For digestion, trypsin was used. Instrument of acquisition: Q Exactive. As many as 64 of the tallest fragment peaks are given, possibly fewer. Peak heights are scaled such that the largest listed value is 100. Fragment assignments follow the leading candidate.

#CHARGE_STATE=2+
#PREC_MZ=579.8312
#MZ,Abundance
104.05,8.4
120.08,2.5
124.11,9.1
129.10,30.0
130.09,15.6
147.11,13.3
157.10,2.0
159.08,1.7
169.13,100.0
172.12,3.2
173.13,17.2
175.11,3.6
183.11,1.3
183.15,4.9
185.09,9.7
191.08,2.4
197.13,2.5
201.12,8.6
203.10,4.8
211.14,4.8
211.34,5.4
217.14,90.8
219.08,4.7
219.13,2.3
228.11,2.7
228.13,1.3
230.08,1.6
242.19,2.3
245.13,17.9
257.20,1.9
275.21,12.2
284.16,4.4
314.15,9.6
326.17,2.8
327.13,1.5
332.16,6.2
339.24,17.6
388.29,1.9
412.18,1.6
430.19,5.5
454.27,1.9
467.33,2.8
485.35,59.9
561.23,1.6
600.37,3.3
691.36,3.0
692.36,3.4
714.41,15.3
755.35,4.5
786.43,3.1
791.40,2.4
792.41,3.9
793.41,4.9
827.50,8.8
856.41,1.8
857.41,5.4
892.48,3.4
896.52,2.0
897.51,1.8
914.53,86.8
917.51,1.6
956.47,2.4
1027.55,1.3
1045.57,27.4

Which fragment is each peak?
147.11 [y1], 275.21 [y2], 388.29 [y3], 485.35 [y4], 600.37 [y5], 714.41 [y6], 827.50 [y7], 914.53 [y8], 1045.57 [y9], 245.13 [b2], 332.16 [b3], 129.10 [y1-H2O], 130.09 [y1-NH3], 257.20 [y2-H2O], 467.33 [y4-H2O], 896.52 [y8-H2O], 897.51 [y8-NH3], 1027.55 [y9-H2O], 314.15 [b3-H2O], 217.14 [a2], 173.13 [internal-SL-CO], 183.11 [internal-SL-H2O], 183.15 [internal-PL-CO], 191.08 [internal-MS-CO], 201.12 [internal-SL], 211.14 [internal-PL], 219.08 [internal-MS], 228.13 [internal-LN], 230.08 [internal-ND], 242.19 [internal-LK], 326.17 [internal-DPL], 327.13 [internal-NDP], 339.24 [internal-PLK], 430.19 [internal-SLND], 454.27 [internal-DPLK], 104.05 [immonium M]

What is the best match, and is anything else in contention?
IMSLNDPLKK
How sure: 99%

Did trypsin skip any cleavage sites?
The peptide has 1, after K9.

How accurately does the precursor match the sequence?
The error is 0.0 ppm, given a calculated m/z of 579.8312.

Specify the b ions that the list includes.
b2 and b3.

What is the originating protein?
Tryptophan--tRNA ligase (trpS, P21656), residues 184 to 193.